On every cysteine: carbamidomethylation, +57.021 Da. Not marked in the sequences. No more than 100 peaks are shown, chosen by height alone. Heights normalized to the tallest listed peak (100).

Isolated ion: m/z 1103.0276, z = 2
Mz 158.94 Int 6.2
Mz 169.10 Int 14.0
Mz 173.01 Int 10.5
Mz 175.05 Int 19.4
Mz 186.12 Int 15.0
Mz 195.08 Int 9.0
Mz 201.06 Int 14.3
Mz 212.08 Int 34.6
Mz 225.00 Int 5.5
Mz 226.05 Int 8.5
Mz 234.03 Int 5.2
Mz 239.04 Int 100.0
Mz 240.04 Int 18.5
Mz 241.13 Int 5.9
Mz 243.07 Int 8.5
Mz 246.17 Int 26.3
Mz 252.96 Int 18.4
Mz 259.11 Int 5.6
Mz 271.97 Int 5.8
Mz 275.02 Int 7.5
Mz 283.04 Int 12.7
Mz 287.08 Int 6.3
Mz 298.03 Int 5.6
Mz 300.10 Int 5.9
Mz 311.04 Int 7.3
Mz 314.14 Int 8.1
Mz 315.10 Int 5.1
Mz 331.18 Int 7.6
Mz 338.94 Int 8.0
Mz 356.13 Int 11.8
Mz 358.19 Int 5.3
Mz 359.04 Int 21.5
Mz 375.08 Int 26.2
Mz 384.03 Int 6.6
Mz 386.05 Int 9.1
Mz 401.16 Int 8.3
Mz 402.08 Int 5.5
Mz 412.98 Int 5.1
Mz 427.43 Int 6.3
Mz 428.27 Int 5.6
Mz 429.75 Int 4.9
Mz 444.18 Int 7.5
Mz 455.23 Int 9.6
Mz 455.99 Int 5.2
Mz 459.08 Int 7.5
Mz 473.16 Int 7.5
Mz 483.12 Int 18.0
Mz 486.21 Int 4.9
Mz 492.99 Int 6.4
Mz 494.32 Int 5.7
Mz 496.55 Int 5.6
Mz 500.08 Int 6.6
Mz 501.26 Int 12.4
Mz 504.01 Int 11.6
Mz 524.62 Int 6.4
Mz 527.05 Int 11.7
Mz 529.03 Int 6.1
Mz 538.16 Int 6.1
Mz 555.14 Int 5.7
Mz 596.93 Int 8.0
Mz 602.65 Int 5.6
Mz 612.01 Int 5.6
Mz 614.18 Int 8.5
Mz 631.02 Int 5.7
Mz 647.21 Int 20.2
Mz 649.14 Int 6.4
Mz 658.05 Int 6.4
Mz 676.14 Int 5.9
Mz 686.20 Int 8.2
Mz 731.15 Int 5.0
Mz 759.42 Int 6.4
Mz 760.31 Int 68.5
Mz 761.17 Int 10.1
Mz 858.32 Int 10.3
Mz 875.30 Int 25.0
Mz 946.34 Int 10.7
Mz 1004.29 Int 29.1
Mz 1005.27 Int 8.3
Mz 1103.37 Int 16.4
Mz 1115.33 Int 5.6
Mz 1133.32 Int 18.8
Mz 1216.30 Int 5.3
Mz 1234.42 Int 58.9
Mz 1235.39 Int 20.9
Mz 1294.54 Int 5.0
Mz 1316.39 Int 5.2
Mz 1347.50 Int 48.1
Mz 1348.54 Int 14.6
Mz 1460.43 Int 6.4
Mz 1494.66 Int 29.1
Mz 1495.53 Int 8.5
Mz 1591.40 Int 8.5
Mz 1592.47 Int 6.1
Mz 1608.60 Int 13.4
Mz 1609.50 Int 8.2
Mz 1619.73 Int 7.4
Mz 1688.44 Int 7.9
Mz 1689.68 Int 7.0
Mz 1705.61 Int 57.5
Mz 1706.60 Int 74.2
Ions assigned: 175.05 y1, 246.17 y2, 375.08 y3, 504.01 y4, 647.21 y5, 760.31 y6, 875.30 y7, 1004.29 y8, 1133.32 y9, 1234.42 y10, 1347.50 y11, 1494.66 y12, 1608.60 y13, 1705.61 y14, 201.06 b2, 386.05 b4, 500.08 b5, 858.32 b8, 486.21 y4-H2O, 1115.33 y9-H2O, 483.12 b5-NH3, 173.01 a2, 761.17 y6 isotope, 1005.27 y8 isotope, 1235.39 y10 isotope, 1348.54 y11 isotope, 1495.53 y12 isotope, 1609.50 y13 isotope, 1706.60 y14 isotope
Assignment: VTGQNPNFLTEEDIE[Methyl]EEAR 0.60; else VTGQNPNFLTEEDIEE[Methyl]EAR 0.30
These differ only in where the modification sits.

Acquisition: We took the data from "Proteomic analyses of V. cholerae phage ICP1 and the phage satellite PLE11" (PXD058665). Species listed for the study: Vibrio cholerae O1 biovar El Tor str. N16961 and Vibrio phage ICP1_2006_E. The protein sample was treated with trypsin for digestion. Mass spectrometer Orbitrap Fusion Lumos, fragmentation HCD. Fragments were measured at unit resolution, so match them within 0.5 m/z.